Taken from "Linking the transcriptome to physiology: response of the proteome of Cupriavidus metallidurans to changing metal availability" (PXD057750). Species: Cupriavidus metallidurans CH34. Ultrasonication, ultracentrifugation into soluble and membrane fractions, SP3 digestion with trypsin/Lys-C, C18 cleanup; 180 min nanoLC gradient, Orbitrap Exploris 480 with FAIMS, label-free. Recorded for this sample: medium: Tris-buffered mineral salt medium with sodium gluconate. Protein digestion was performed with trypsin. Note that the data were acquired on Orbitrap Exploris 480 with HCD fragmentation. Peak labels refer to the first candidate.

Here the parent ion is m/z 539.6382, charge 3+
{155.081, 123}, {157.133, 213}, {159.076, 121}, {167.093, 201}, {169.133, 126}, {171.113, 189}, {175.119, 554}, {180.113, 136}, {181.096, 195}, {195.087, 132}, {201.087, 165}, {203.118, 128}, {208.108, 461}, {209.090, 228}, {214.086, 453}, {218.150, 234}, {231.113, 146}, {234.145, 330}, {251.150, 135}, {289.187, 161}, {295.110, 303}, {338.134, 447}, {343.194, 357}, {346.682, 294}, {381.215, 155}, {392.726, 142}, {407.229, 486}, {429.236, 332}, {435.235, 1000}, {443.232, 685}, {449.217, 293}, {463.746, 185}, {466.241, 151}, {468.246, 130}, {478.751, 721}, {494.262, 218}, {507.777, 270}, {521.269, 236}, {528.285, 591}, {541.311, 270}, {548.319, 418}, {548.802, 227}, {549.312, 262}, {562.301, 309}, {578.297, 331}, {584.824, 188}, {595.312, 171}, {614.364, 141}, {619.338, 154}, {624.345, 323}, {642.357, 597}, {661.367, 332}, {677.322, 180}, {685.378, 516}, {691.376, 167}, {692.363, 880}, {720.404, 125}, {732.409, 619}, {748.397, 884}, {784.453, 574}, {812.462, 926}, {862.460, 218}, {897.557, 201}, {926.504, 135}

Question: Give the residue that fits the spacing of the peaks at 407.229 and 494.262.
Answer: Measured gap 87.033 versus residue mass 87.032: a match to serine (S).

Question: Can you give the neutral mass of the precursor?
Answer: It comes to 1615.893 Da, via (m/z − 1.00728) × 3.

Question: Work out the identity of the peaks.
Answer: 407.229 y3 +PYK; 494.262 y4 +S; 595.312 y5 +T; 692.363 y6 +P; 346.682 y6++; 862.460 y8 +GL; 541.311 b5; 642.357 b6 +T; 812.462 b8 +LG; 624.345 b6-H2O; 614.364 a6

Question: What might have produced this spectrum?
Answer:
* RLAAETLGLPTSPYK [very strong, 99%]

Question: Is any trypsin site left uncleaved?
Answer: Cleavage did not occur after R1; the total is 1.

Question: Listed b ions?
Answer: b5, b6 and b8.

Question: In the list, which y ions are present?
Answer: y3, y4, y5, y6 and y8.